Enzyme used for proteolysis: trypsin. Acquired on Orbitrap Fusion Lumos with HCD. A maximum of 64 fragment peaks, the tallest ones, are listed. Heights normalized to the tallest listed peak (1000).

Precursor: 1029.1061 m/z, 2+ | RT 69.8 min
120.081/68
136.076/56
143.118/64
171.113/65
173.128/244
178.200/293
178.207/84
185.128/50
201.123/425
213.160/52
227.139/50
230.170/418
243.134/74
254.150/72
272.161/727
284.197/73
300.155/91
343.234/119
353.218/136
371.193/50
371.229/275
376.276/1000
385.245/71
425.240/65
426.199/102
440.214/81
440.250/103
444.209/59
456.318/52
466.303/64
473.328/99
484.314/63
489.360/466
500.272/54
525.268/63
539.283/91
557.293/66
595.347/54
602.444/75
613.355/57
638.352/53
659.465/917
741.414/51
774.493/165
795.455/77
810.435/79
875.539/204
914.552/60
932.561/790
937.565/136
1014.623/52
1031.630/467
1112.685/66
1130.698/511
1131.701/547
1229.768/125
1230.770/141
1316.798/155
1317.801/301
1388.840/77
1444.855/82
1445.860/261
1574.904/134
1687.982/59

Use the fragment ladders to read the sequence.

The precursor at m/z 1029.1061, charge 2+, has a neutral mass of 2056.198 Da.

The y ladder begins at 19.018 (water plus a proton) and is read from the C-terminus:
y1 376.276: +357.258 = K(+229.16)
y2 489.360: +113.084 = L/I
y3 602.444: +113.084 = L/I
y4 659.465: +57.021 = G
y5 774.493: +115.028 = D
y6 875.539: +101.046 = T
y7 932.561: +57.022 = G
y8 1031.630: +99.069 = V
y9 1130.698: +99.068 = V
y10 1229.768: +99.070 = V
y11 1316.798: +87.030 = S
y? 1444.855: +128.057 = a gap consistent with Q, or A + G
Delta mass, final y ion to intact peptide (MH+): 612.35 = a gap of unknown composition

b ions read from the N-terminal end; the starting point is a proton (1.007):
b2 201.123: +200.116 = a gap consistent with L/I + S, or T + V
b3 272.161: +71.038 = A
b4 371.229: +99.068 = V
b5 484.314: +113.085 = L/I
b6 613.355: +129.041 = E
b? 741.414: +128.059 = a gap consistent with Q, or A + G

Combined: (200.116 Da)AVLE(128.059 Da)SVVVGTDGLLK[+229.1629]. These steps give only the mass of each gap. L stands for leucine or isoleucine, which have the same mass.

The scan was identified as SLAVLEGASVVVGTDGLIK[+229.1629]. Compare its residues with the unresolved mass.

200.116 Da is SL, whose residues add up to 200.116.
128.059 Da is GA, whose residues add up to 128.059.
Its calculated mass is 2056.198 Da, and the precursor gives 2056.198.

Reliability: 99%
Annotated peaks: 376.28 [y1], 659.47 [y4], 932.56 [y7], 272.16 [b3], 1131.70 [y9 iso1], 1130.70 [y9], 1031.63 [y8], 489.36 [y2], 201.12 [b2], 230.17 [tag ion], 371.23 [b4], 173.13 [a2], 875.54 [y6], 774.49 [y5], 1316.80 [y11], 1230.77 [y10 iso1], 353.22 [b4-H2O], 1229.77 [y10], 343.23 [a4], 300.16 [int. LEG], 1444.86 [y13], 810.44 [b9-H2O], 602.44 [y3], 243.13 [int. LE], 284.20 [int. LAV], 254.15 [b3-H2O], 385.25 [int. SVVV], 1112.69 [y9-H2O], 171.11 [int. AV], 143.12 [int. AV-CO], 466.30 [b5-H2O], 484.31 [b5], 914.55 [y7-H2O], 613.36 [b6], 595.35 [b6-H2O], 213.16 [int. VL], 456.32 [a5], 741.41 [b8], 371.19 [int. LEGA], 185.13 [int. LA]